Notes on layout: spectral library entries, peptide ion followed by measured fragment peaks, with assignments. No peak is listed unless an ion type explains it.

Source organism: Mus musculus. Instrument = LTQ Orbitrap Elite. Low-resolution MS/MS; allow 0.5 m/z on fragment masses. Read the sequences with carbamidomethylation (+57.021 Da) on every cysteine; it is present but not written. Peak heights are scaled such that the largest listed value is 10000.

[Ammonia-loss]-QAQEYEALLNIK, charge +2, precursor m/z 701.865
1) 374.17(8613) = y3
2) 440.16(4333) = b4
3) 487.32(10000) = y4
4) 600.47(3164) = y5
5) 601.64(1326) = y5 iso1
6) 603.22(3770) = b5
7) 671.60(5928) = y6
8) 732.36(2085) = b6
9) 800.54(6118) = y7
10) 801.72(3650) = y7 iso1
11) 803.40(5869) = b7
12) 916.40(8740) = b8
13) 963.58(3164) = y8
14) 1029.61(8022) = b9
15) 1256.71(2284) = b11
Conf.: 99%

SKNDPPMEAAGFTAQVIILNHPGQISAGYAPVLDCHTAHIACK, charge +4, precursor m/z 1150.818
1) 445.23(5466) = b4
2) 823.10(7157) = b16^2+
3) 1098.63(3018) = b11
4) 1118.27(8249) = b21^2+
5) 1119.53(10000) = y31^3+
6) 1212.61(5526) = y10
7) 1325.68(5909) = y11
8) 1365.70(4854) = y25^2+
9) 1394.94(3389) = b27^2+
10) 1424.88(7670) = y12
11) 1521.88(6858) = y13
12) 1522.95(7117) = y13 iso1
Conf.: 98%